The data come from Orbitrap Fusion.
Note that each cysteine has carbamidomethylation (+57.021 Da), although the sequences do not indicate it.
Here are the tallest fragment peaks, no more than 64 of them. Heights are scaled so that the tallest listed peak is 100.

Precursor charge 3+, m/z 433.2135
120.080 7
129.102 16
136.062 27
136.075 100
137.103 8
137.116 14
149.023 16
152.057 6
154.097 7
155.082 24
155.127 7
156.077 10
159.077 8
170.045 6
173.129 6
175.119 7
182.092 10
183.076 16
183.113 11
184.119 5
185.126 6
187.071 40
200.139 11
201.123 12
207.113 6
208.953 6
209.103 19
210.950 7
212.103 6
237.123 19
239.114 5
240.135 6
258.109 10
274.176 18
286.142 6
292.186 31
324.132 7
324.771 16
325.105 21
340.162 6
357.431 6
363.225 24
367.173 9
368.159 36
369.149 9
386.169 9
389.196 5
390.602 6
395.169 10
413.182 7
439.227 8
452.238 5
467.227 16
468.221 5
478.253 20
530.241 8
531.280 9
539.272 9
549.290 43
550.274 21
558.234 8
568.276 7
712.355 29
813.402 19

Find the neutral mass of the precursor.
1296.619 Da, found by subtracting 1.00728 from the m/z and multiplying the difference by 3.

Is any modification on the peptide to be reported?
Yes - a heavy SILAC label on K12.

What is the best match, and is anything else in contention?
{"QAGEVTYADAHK[Label:13C(6)15N(2)]": "99%"}

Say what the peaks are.
y1 at 155.127 | y2 at 292.186 | y3 at 363.225 | y4 at 478.253 | y5 at 549.290 | y6 at 712.355 | y7 at 813.402 | b4 at 386.169 | y1-18 at 137.116 | y2-18 at 274.176 | y5-18 at 531.280 | b2-18 at 182.092 | b2-17 at 183.076 | b3-18 at 239.114 | b4-18 at 368.159 | b5-18 at 467.227 | b6-18 at 568.276 | int. GE-28 at 159.077 | int. VT-28 at 173.129 | int. VT-18 at 183.113 | int. GE at 187.071 | int. VT at 201.123 | int. AH at 209.103 | int. AGE at 258.109 | int. GEV at 286.142 | int. DAH at 324.132 | int. ADAH at 395.169 | immonium Y at 136.075

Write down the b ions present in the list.
b4.

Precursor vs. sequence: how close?
Theoretical m/z = 433.2136, thus error = -0.2 ppm.